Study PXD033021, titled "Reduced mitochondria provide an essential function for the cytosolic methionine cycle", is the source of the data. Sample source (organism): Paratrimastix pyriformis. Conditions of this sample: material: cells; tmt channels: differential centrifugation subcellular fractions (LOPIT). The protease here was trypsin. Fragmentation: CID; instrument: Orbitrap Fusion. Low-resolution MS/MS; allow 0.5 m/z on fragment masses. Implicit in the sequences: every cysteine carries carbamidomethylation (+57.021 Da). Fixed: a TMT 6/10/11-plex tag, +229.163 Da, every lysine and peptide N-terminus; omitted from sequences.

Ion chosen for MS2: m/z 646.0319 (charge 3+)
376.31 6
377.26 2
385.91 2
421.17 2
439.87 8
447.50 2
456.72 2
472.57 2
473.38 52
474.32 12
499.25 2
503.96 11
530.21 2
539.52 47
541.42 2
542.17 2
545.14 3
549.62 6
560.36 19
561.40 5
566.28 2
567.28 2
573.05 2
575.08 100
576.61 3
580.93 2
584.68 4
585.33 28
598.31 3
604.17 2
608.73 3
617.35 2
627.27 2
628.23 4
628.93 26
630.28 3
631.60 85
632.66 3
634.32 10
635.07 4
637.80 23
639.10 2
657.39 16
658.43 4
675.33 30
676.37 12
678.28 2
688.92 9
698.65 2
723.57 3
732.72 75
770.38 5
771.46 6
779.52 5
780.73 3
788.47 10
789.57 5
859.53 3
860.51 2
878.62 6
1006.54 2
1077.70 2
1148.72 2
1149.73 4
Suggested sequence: SLDSFVQAAIDSPK
Probability correct: 0.99
Modifications: only the fixed ones
Monoisotopic mass: 1935.0719 Da
Intensity explained: 74%
Bond coverage: 9 of 13
Taxon: Paratrimastix pyriformis
Termini: one end was not made by the enzyme
Order not shown by the fragments: S1-F5
Fragment ions: y1 at 376.31, y1 iso1 at 377.26, y2 at 473.38, y2 iso1 at 474.32, b7(2+) at 503.96, b8(2+) at 539.52, y3 at 560.36, y3 iso1 at 561.40, b9(2+) at 575.08, b10(2+) at 631.60, y4-H2O at 657.39, y4 at 675.33, y4 iso1 at 676.37, b11(2+) at 688.92, b12(2+) at 732.72, y5-H2O at 770.38, y5-NH3 at 771.46, b5 at 779.52, y5 at 788.47, y5 iso1 at 789.57, y6 at 859.53, b6 at 878.62, b7 at 1006.54, b8 at 1077.70, b9 at 1148.72